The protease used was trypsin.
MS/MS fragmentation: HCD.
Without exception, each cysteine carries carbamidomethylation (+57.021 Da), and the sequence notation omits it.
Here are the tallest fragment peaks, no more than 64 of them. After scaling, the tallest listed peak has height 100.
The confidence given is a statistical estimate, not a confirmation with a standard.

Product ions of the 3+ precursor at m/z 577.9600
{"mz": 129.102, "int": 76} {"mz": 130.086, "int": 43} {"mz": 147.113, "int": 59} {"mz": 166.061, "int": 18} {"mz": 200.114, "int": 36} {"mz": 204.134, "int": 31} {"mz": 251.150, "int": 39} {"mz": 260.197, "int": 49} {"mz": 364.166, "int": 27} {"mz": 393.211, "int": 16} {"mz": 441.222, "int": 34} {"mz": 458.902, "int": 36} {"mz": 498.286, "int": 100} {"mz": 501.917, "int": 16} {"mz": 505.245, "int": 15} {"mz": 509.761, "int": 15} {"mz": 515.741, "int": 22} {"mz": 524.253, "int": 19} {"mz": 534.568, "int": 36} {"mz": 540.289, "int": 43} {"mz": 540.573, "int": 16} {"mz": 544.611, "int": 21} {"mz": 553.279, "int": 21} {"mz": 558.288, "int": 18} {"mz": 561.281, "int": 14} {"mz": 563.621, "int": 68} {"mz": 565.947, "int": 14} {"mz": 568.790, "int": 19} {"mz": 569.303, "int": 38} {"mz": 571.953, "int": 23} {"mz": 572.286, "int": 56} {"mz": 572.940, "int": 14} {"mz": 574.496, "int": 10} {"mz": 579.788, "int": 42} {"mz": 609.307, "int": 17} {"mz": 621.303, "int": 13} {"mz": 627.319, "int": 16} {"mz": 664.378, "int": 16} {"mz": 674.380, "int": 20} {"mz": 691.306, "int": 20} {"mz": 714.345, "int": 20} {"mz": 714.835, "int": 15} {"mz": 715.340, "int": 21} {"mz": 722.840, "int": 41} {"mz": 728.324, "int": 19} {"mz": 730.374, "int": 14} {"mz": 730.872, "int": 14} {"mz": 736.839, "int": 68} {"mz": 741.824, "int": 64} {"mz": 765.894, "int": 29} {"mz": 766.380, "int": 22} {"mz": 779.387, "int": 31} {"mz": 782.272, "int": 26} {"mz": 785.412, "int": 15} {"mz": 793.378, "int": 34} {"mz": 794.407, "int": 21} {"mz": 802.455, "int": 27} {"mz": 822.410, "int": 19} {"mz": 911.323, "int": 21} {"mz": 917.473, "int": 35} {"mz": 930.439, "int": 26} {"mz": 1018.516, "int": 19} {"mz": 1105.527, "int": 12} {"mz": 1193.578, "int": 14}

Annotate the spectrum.
129.102 [y1-18] | 130.086 [y1-17] | 147.113 [y1] | 200.114 [b1] | 260.197 [y2] | 393.211 [y6-17^2] | 441.222 [b4] | 509.761 [y8^2] | 540.289 [b5] | 553.279 [y9^2] | 571.953 [p-18^3] | 572.286 [p-17^3] | 609.307 [b6-18] | 627.319 [b6] | 674.380 [y5] | 714.345 [b7] | 728.324 [b13-17^2] | 736.839 [b13^2] | 785.412 [y6-17] | 793.378 [b14^2] | 802.455 [y6] | 917.473 [y7] | 930.439 [b9] | 1018.516 [y8] | 1105.527 [y9]

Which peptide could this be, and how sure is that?
(carb)-RPGSVSSTDQERELK (0.99)

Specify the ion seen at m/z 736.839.
What appears at m/z 736.839 is b13^2, namely the first 13 residues (RPGSVSSTDQERE), charge 2+.

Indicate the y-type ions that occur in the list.
y1, y2, y5, y6, y7, y8 and y9.

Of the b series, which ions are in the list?
b1, b4, b5, b6, b7, b9, b13 and b14.